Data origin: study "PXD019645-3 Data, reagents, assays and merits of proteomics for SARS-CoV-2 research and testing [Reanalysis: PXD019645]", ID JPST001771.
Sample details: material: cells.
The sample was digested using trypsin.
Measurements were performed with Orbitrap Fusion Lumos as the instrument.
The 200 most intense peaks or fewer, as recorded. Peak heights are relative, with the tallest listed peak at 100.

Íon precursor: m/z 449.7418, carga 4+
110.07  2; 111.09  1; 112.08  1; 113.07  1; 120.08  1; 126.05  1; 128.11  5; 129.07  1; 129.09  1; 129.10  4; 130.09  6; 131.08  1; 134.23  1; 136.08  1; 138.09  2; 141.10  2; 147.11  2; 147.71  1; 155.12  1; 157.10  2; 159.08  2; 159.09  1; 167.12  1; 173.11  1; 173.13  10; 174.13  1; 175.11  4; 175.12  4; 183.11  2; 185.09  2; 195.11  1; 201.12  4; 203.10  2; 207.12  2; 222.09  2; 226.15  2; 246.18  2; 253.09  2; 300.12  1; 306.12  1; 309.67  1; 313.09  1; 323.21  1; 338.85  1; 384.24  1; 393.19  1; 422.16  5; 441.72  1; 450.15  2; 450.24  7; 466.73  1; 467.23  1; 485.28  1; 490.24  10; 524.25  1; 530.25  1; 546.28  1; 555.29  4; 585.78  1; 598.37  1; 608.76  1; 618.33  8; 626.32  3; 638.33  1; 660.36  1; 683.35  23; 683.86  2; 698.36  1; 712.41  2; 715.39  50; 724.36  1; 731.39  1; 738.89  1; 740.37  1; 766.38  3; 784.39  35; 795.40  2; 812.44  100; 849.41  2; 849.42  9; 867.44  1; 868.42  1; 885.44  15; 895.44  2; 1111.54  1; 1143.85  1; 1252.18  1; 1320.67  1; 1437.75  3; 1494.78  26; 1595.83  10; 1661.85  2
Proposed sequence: VTTGAVRPSDPPKWER
ID confidence: 0.99
Other candidates: n/a
Modified residues: none | Chemical formula: C79H126N24O24 | Calculated mass: 1794.9377 Da | Precursor mass error: +0.2 ppm | Matched intensity: 59% | Backbone bonds with an ion: 9 of 15 | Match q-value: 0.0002 | Residues whose order the peaks leave open: V1-T2, V6-D10, W14-E15
Ion assignments: 129.07 is internal GA, 131.08 is internal TG-CO, 157.10 is internal PS-CO, 159.08 is internal TG, 159.09 is immonium W, 167.12 is internal PP-CO, 173.13 is a2+, 174.13 is a2+ isotope, 175.11 is internal TT-CO, 175.12 is y1+, 183.11 is b2-H2O+, 185.09 is internal PS, 195.11 is internal PP, 201.12 is b2+, 203.10 is internal TT, 226.15 is internal PK, 300.12 is internal PSD, 309.67 is y4++, 323.21 is internal PPK, 384.24 is internal GAVR, 490.24 is y3+, 618.33 is y4+, 638.33 is internal PPKWE, 683.86 is y11++, 698.36 is y5-NH3+, 715.39 is y5+, 738.89 is y13-H2O++, 812.44 is y6+, 1437.75 is y12+, 1494.78 is y13+, 1595.83 is y14+